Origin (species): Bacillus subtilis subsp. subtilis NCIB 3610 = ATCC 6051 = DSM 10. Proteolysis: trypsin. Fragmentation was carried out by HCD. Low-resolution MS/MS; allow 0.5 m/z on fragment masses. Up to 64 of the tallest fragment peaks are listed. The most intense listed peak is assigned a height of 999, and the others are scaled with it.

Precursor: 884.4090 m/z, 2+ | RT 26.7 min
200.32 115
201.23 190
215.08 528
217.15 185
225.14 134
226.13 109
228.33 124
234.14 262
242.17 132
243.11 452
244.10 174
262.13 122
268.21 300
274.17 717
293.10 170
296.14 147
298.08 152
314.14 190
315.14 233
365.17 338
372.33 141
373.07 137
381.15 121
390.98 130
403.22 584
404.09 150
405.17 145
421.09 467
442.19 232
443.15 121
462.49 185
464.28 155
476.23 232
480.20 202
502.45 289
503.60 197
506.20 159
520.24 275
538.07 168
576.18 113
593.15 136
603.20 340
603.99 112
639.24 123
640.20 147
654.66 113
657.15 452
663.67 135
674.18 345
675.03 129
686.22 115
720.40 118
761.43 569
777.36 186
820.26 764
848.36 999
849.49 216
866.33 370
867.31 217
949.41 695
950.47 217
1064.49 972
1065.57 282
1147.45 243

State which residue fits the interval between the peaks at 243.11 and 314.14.
Peak-to-peak difference 71.03; matches alanine (A), residue mass 71.04.

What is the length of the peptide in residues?
16 residues in total.

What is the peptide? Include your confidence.
ELAENM(ox)DTSSATVEVR
Match probability: 0.99

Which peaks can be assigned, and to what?
  215.08 a2
  225.14 b2-18
  243.11 b2
  274.17 y2
  296.14 b3-18
  314.14 b3
  403.22 y3
  404.09 y3+i
  443.15 b4
  603.20 y5
  674.18 y6
  675.03 y6+i
  686.22 b6-18
  761.43 y7
  820.26 y15^2
  848.36 y8
  849.49 y8+i
  949.41 y9
  950.47 y9+i
  1064.49 y10
  1065.57 y10+i
  1147.45 b11-18

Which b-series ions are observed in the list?
b2, b3 and b4.

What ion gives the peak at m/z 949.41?
The peak at m/z 949.41 is y9: the last 9 residues (TSSATVEVR), charge 1+.

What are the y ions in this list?
y2, y3, y5, y6, y7, y8, y9, y10 and y15.